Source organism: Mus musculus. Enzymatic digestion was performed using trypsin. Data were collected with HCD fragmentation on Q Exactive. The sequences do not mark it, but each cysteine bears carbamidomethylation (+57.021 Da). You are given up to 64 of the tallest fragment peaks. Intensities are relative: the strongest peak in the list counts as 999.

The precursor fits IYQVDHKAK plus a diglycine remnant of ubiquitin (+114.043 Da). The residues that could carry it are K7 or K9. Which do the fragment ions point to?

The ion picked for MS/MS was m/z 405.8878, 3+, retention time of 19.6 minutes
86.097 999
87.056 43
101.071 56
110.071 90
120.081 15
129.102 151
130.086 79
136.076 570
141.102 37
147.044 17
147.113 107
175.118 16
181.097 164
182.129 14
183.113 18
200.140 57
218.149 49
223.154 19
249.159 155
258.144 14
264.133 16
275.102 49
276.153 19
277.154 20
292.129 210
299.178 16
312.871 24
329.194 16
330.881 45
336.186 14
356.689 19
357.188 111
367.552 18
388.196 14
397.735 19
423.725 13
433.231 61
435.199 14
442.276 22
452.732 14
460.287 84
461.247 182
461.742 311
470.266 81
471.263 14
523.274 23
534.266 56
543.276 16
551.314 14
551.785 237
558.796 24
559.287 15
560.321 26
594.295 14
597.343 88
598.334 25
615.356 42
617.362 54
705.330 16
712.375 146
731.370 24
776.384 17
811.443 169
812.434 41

Ion evidence (y1 at 147.113 and y2 at 218.149) fits K7, not K9. Localized to K7: IYQVDHK(+114.04)AK.

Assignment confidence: high, 99%
Assignments: 86.097 (imm(L/I)), 101.071 (imm(Q)), 110.071 (imm(H)), 129.102 (y1-H2O), 130.086 (y1-NH3), 136.076 (imm(Y)), 147.113 (y1), 200.140 (y2-H2O), 218.149 (y2), 249.159 (a2), 264.133 (internal YQ-CO), 277.154 (b2), 292.129 (internal YQ), 299.178 (y4^2), 356.689 (y5^2), 442.276 (y3-H2O), 460.287 (y3), 461.247 (y7-H2O^2), 461.742 (y7-NH3^2), 543.276 (y8-NH3^2), 551.785 (y8^2), 594.295 (internal VDHK(+114.04)), 597.343 (y4), 712.375 (y5), 811.443 (y6)